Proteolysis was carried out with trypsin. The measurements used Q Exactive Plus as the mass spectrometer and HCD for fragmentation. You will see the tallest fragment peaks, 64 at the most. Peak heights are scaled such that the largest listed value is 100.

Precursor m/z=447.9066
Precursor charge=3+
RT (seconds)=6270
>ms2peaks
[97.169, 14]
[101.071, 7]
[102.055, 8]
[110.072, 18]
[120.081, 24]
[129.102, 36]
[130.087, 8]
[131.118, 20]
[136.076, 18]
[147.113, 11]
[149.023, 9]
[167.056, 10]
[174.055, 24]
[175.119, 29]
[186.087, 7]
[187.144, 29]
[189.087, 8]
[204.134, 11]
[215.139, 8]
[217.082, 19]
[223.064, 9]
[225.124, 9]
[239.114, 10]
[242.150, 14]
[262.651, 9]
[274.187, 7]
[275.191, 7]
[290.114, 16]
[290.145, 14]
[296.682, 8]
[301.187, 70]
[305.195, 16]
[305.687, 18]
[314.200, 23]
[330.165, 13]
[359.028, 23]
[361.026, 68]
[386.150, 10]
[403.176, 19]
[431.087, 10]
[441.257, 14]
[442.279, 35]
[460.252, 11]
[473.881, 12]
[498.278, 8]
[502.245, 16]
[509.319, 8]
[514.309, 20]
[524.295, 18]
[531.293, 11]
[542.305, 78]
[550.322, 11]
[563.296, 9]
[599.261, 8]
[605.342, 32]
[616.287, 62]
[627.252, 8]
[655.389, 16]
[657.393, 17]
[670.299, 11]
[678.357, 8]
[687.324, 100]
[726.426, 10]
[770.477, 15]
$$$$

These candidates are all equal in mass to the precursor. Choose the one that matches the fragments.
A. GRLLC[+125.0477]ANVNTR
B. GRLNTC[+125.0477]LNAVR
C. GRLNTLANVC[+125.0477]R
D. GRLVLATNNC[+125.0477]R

Option: C; peptide: GRLNTLANVC[+125.0477]R. The number of matched b and y ions is 1 for A, 4 for B, 9 for C and 2 for D.

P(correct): 0.99
Matched peaks: 175.12 y1, 262.65 b5-H2O++, 386.15 y2-NH3, 403.18 y2, 441.26 b4, 502.25 y3, 514.31 a5, 524.30 b5-H2O, 542.31 b5, 599.26 y4-NH3, 616.29 y4, 655.39 b6, 670.30 y5-NH3, 687.32 y5, 726.43 b7